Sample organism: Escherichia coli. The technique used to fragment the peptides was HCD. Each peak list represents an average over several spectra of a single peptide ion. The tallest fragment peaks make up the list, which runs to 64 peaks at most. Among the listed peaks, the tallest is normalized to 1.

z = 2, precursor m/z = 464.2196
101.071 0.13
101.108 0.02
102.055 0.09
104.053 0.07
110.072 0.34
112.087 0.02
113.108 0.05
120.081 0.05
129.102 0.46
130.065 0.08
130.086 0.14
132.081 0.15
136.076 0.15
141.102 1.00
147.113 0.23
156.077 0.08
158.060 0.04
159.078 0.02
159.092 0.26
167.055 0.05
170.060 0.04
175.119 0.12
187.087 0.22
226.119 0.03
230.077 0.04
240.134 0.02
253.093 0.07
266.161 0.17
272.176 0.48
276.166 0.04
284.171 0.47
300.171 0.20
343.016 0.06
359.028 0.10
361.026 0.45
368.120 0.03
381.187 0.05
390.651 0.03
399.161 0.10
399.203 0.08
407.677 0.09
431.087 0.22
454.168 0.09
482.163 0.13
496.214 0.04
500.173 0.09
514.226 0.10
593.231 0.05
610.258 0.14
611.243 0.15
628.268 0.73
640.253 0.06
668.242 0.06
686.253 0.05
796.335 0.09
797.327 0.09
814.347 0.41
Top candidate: LWNDDHK, 99%
Formula: C41H58N12O13 | Share of listed intensity explained: 58% | Taxon: Escherichia coli | Order not shown by the fragments: none
Fragment matches:
imm. K	101.108
imm. H	110.072
y_1-H2O	129.102
y_1-NH3	130.086
y_1	147.113
imm. W	159.092
internal ND	230.077
internal DH	253.093
y_2-H2O	266.161
a_2	272.176
y_2	284.171
b_2	300.171
internal DDH	368.120
y_3-H2O	381.187
y_6-NH3^2	399.161
y_3	399.203
y_6^2	407.677
internal NDDH	482.163
y_4-H2O	496.214
y_4	514.226
y_5-H2O	610.258
y_5-NH3	611.243
y_5	628.268
y_6-H2O	796.335
y_6-NH3	797.327
y_6	814.347